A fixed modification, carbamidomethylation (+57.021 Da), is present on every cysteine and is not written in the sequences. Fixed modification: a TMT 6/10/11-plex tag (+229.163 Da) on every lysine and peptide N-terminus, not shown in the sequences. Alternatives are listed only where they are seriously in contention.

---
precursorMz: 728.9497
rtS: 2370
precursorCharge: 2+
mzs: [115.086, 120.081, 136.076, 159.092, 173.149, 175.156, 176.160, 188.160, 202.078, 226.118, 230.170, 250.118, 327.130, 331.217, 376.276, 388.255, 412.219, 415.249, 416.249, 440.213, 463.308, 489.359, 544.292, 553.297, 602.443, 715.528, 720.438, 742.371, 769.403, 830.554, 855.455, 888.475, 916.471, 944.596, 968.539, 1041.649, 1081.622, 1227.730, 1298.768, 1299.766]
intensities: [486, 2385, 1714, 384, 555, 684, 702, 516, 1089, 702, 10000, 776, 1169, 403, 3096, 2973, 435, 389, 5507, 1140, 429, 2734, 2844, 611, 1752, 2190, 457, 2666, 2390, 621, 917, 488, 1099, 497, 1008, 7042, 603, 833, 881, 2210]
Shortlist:
1. WPNDIILK (0.99)
Mods: only the fixed ones | Elemental formula: C64[13C]8H115N13[15N]2O16 | Precursor error: -0.5 ppm | Explained intensity: 67% | Backbone bonds with an ion: 7 of 7 | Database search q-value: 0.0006 | Order not shown by the fragments: none
Ion assignments: 376.276 -> y1, 489.359 -> y2, 602.443 -> y3, 715.528 -> y4, 830.554 -> y5, 944.596 -> y6, 1041.649 -> y7, 416.249 -> b1, 742.371 -> b4, 855.455 -> b5, 968.539 -> b6, 1081.622 -> b7, 388.255 -> a1, 720.438 -> parent-NH3^2+, 327.130 -> PND internal, 440.213 -> PNDI internal, 553.297 -> PNDII internal, 159.092 -> W immonium, 230.170 -> intact tag

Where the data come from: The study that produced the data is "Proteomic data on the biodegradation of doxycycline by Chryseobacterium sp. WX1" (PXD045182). The sample is from Chryseobacterium sp. P567. Recorded for this sample: strain: WX1; material: cells; time: 24 h; medium: doxycycline degradation medium. Digestion protease: trypsin. Instrument and fragmentation method: Orbitrap Exploris 480, HCD.